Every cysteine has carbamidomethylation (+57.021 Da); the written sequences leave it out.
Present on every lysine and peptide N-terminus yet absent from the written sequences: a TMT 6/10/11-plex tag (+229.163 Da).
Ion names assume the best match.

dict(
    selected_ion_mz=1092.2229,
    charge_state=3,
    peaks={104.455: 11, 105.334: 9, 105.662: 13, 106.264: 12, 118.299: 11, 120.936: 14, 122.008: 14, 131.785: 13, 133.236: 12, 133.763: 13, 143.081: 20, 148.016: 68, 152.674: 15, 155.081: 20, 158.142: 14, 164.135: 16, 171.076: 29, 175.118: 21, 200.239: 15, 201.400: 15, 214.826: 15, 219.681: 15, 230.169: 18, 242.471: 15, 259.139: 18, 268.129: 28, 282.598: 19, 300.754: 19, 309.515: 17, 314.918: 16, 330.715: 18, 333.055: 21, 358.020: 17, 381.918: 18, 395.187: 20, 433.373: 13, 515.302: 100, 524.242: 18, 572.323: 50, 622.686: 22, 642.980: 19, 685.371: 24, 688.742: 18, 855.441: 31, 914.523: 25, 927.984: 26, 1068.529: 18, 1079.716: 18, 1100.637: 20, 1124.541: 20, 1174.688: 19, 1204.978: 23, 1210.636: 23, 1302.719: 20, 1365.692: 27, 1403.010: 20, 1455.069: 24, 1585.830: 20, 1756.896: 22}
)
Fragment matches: 175.12 -> y1 +R, 914.52 -> y8, 1302.72 -> y12, 1585.83 -> y15 +P[Oxidation]P[Oxidation]G, 515.30 -> b3 +GLD, 572.32 -> b4 +G, 685.37 -> b5 +P[Oxidation], 855.44 -> b7 +P[Oxidation]G, 1124.54 -> b10 +PDG, 1365.69 -> b12 +LQ, 259.14 -> y2-NH3, 268.13 -> internal P[Oxidation]GP, 230.17 -> tag ion
Interpretation: GLDGP[Oxidation]P[Oxidation]GPDGLQGPP[Oxidation]GP[Oxidation]P[Oxidation]GTTSVAHGFLITR, probability 30%; else GLDGP[Oxidation]P[Oxidation]GPDGLQGP[Oxidation]P[Oxidation]GPP[Oxidation]GTTSVAHGFLITR, probability 5%
The fragments leave the site open.

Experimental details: The sample originates from Mus musculus. Sample conditions: strain: C57BL/6J; genotype: wild type. The digest was prepared with trypsin. Instrument: Orbitrap Fusion Lumos.